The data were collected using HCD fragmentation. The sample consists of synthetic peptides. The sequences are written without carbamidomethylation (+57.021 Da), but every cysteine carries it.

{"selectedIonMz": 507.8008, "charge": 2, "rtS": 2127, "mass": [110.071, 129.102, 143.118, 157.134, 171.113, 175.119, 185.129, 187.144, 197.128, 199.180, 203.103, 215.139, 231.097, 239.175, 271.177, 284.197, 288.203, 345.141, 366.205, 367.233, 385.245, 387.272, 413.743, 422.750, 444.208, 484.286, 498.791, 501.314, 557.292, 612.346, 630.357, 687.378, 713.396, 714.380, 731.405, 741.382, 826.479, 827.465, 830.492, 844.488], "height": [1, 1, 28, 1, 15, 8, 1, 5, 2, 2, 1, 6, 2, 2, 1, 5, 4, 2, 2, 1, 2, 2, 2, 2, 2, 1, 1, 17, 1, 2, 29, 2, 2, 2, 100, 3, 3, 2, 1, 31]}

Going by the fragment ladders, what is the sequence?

For the precursor at m/z 507.8008 in charge state 2+, the neutral mass is 1013.587 Da.

y series, read from the C-terminus, starting from water plus a proton (19.018):
y1 175.119: +156.101 = R
y2 288.203: +113.084 = L/I
y3 387.272: +99.069 = V
y4 501.314: +114.042 = N
y5 630.357: +129.043 = E
y6 731.405: +101.048 = T
y7 844.488: +113.083 = L/I
End of the y ladder to MH+: 170.11 = a gap that could be A + V, or G + L/I

b series | from N-terminus | start H+ (1.007):
b2 171.113: +170.106 = a gap that could be A + V, or G + L/I
b3 284.197: +113.084 = L/I
b4 385.245: +101.048 = T

The steps fix <gap 170.106>LTENVLR, where a mass stands for residues that they leave open. Any L could be I.

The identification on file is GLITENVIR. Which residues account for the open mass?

The gap of 170.106 is GL, calculated 170.106.
Peptide mass: 1013.587 Da (calculated).

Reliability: secure, 99%
Matched peaks:
m/z 731.41: y6
m/z 844.49: y7
m/z 630.36: y5
m/z 143.12: a2
m/z 501.31: y4
m/z 171.11: b2
m/z 175.12: y1
m/z 215.14: IT internal
m/z 187.14: IT-CO internal
m/z 284.20: b3
m/z 288.20: y2
m/z 826.48: y7-H2O
m/z 413.74: y7-H2O²⁺
m/z 387.27: y3
m/z 444.21: TENV internal
m/z 422.75: y7²⁺
m/z 713.40: y6-H2O
m/z 385.25: b4
m/z 197.13: IT-H2O internal
m/z 366.21: y6²⁺
m/z 714.38: y6-NH3
m/z 231.10: TE internal
m/z 612.35: y5-H2O
m/z 827.47: y7-NH3
m/z 345.14: TEN internal
m/z 498.79: precursor-H2O²⁺
m/z 271.18: y2-NH3
m/z 367.23: b4-H2O
m/z 484.29: y4-NH3
m/z 203.10: TE-CO internal